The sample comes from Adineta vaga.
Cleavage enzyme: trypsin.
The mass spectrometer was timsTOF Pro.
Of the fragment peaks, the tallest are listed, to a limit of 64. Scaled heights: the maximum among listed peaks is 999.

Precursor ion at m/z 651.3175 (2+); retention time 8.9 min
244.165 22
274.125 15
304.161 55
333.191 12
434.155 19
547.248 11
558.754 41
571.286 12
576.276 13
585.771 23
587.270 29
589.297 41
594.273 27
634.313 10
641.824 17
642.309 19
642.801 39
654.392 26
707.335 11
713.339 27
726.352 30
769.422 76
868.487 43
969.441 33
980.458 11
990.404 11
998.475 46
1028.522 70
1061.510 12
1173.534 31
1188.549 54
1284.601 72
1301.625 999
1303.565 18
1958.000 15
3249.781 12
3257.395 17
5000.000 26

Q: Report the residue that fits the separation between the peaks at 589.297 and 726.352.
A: Peak-to-peak difference 137.055; matches histidine (H), residue mass 137.059.

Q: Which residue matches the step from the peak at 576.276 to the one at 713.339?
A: The residue matching the gap of 137.063 is histidine (H), residue mass 137.059.

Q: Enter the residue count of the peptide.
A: Peptide length = 12 residues.

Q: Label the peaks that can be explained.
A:
304.161  y2 +ER
589.297  y5 +GID
726.352  y6 +H
969.441  y9 +GGE
558.754  y10^2 +F
1173.534  y11 +G
587.270  y11^2
333.191  b3 +KGF
576.276  b6 +GGE
713.339  b7 +H
998.475  b10 +GID
571.286  y5-H2O
980.458  b10-H2O
642.309  parent-H2O^2
642.801  parent-NH3^2
1301.625  parent

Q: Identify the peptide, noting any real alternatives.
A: KGFGGEHGIDER
Probability: 99%

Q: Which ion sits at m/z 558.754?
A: The ion y10^2 gives the peak at m/z 558.754; it corresponds to the last 10 residues (FGGEHGIDER), charge 2+.

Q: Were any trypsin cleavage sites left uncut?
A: 1, on the C-terminal side of K1.

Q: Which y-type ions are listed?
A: y2, y5, y6, y9, y10 and y11.

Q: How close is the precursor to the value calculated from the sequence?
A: By calculation the m/z is 651.3153, which means an error of +3.4 ppm.